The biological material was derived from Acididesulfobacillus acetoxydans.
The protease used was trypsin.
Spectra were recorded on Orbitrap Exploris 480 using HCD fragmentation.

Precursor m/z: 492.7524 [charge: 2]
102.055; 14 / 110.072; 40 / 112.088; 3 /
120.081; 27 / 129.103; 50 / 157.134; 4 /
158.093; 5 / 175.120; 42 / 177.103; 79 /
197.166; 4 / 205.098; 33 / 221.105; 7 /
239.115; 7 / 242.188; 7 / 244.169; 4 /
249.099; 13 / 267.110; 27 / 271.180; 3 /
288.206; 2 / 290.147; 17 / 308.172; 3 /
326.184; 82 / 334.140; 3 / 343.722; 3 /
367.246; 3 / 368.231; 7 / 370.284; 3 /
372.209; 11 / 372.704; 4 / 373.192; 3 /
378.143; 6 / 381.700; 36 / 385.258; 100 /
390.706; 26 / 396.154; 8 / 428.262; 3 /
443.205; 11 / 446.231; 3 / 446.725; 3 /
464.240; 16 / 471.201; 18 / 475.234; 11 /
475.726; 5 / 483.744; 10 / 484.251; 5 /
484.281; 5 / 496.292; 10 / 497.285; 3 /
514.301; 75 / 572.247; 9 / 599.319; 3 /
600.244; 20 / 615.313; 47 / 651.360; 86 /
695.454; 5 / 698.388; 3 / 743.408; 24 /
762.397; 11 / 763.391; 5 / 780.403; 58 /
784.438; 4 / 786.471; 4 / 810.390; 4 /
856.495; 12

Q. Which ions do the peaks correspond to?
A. 175.120: y1; 288.206: y2; 385.258: y3; 514.301: y4; 651.360: y5; 326.184: y5++; 780.403: y6; 390.706: y6++; 464.240: y7++; 205.098: b2; 334.140: b3; 471.201: b4; 600.244: b5; 810.390: b7; 158.093: y1-NH3; 271.180: y2-NH3; 367.246: y3-H2O; 368.231: y3-NH3; 496.292: y4-H2O; 762.397: y6-H2O; 381.700: y6-H2O++; 177.103: a2; 443.205: a4; 572.247: a5; 483.744: precursor-H2O++; 239.115: int EH-CO; 249.099: int EH-H2O; 267.110: int EH; 378.143: int EHE-H2O; 396.154: int EHE; 102.055: Imm-E; 110.072: Imm-H; 112.088: Imm-R-NH3; 120.081: Imm-F

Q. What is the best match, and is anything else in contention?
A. GFEHEPLR
Conf.: secure, 99%

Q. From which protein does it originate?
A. CxxC-x17-CxxC domain protein (DEACI_0336, A0A8S0W6B8), residues 31 to 38.